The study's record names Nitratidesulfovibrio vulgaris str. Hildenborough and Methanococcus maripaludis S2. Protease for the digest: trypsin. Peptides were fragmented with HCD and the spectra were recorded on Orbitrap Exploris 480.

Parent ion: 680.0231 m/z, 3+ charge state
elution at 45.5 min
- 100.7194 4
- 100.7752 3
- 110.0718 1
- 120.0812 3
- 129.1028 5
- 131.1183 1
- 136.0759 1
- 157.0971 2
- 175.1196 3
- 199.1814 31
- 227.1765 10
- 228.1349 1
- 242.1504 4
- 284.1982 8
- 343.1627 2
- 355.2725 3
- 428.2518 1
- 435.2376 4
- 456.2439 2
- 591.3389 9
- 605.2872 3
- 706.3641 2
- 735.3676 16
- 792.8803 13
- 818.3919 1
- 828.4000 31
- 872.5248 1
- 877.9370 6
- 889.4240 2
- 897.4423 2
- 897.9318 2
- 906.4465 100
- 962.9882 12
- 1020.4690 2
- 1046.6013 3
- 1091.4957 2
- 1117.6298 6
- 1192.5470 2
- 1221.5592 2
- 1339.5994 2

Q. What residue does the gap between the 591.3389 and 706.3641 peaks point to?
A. That is a gap of 115.0252, so it matches aspartate (D) (residue mass 115.0269).

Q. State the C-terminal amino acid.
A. The residue is arginine (R).

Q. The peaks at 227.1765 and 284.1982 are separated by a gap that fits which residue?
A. The gap amounts to 57.0217; the matching residue is glycine (G) at residue mass 57.0215.

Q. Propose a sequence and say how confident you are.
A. IIGVADIFTAMAEDRPYR
Assignment confidence: almost certain

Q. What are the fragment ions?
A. y1+ 175.12 | y3+ 435.24 | y4+ 591.34 | y5+ 706.36 | y7+ 906.45 | y10++ 605.29 | y12++ 735.37 | y13++ 792.88 | y14++ 828.40 | y15++ 877.94 | y17++ 962.99 | b2+ 227.18 | b3+ 284.20 | y7-NH3+ 889.42 | y8-NH3+ 1020.47 | y9-NH3+ 1091.50 | y10-NH3+ 1192.55 | y16-H2O++ 897.44 | y16-NH3++ 897.93 | a2+ 199.18 | internal-GV-CO 129.10 | internal-GV 157.10 | internal-GVA 228.13 | internal-GVAD 343.16 | immonium F 120.08 | immonium Y 136.08